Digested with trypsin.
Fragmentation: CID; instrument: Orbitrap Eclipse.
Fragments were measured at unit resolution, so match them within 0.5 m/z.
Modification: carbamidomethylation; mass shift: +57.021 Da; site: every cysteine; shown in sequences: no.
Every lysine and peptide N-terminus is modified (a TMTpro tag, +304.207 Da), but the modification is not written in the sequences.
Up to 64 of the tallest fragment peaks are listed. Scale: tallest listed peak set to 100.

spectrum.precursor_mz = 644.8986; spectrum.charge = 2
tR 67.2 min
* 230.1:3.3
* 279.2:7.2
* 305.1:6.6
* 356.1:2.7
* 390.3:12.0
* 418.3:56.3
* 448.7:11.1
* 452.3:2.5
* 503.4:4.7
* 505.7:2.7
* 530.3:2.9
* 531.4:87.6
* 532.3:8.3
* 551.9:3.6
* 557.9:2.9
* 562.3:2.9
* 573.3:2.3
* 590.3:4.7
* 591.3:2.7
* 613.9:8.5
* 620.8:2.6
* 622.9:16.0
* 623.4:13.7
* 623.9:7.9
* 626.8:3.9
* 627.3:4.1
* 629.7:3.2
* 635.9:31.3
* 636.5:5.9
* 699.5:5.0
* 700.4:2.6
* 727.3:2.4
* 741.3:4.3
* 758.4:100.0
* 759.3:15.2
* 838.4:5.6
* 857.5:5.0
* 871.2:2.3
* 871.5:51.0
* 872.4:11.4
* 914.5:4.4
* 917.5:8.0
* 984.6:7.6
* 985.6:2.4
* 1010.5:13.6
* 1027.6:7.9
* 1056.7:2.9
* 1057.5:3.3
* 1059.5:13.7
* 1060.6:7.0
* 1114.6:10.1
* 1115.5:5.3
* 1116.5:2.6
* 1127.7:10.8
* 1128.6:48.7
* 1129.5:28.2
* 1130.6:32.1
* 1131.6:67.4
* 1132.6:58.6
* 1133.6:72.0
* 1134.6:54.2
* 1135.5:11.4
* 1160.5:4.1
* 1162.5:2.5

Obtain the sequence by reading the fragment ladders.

The precursor is at m/z 644.8986, its charge is 2+, and its neutral mass is 1287.783 Da.

For the y series, read from the C-terminus and start from water plus a proton (19.018):
y? 590.3: +571.3 = residues left unassigned
y? 758.4: +168.1 = a gap that could be A + P
y? 871.5: +113.1 = L/I
Going from the last y ion to the whole peptide (MH+): 417.3 = L/I with the terminal +304.21

Take a proton (1.007) as the start and read the b series from the N-terminus:
b1 418.3: +417.3 = L/I with the terminal +304.21
b2 531.4: +113.1 = L/I
b4 699.5: +168.1 = a gap that could be A + P
b6 857.5: +158.0 = a gap that could be A + S, or G + T
b7 914.5: +57.0 = G
b8 1027.6: +113.1 = L/I
b9 1114.6: +87.0 = S
From the last b ion up to MH+ less water: 156.2 = R

Partial sequence: LL[168.1 Da][158.0 Da]GLSR. L is written for L/I.

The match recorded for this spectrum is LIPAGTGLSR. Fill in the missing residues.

168.1: PA, 168.090 by calculation
158.0: GT, 158.069 by calculation
Total: 1287.784 Da calculated, 1287.783 Da from the precursor.

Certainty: firm
Assigned peaks:
590.3 → y6
758.4 → y8 +PA
871.5 → y9 +I
418.3 → b1 +L
531.4 → b2 +I
699.5 → b4 +PA
857.5 → b6 +GT
914.5 → b7 +G
1027.6 → b8 +L
1114.6 → b9 +S
573.3 → y6-17
741.3 → y8-17
390.3 → a1
503.4 → a2
635.9 → prec-18^2+
532.3 → b2 iso1
700.4 → b4 iso1
759.3 → y8 iso1
872.4 → y9 iso1
1115.5 → b9 iso1